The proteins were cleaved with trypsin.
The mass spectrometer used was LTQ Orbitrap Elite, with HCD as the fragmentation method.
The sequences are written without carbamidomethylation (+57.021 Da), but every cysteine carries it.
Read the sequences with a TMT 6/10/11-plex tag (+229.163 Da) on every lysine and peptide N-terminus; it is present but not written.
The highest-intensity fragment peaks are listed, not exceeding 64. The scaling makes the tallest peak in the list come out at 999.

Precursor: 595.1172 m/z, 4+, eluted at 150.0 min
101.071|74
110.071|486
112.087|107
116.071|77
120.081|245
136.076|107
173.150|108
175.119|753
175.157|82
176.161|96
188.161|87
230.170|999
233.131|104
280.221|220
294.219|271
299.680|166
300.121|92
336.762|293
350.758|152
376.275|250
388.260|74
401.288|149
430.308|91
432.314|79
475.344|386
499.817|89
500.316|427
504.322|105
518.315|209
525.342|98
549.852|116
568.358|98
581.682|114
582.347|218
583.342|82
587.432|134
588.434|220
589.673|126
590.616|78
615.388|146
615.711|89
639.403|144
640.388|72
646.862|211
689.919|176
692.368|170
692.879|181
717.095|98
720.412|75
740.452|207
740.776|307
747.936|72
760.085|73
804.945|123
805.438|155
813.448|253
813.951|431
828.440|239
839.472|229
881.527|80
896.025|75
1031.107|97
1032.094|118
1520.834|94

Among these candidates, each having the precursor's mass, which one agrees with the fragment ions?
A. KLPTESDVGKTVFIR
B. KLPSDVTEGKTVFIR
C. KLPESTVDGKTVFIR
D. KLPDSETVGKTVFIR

Choose B, KLPSDVTEGKTVFIR.

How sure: very high
Peak identities:
112.087  imm R-NH3
120.081  imm F
175.119  y1
230.170  intact tag
294.219  b1^2
300.121  int(PSD)
350.758  b2^2
500.316  b5^2
525.342  y7^2
549.852  b6^2
581.682  b10^3
587.432  b1
590.616  p-H2O^4
640.388  y9^2
689.919  y10^2
839.472  y13^2
896.025  y14^2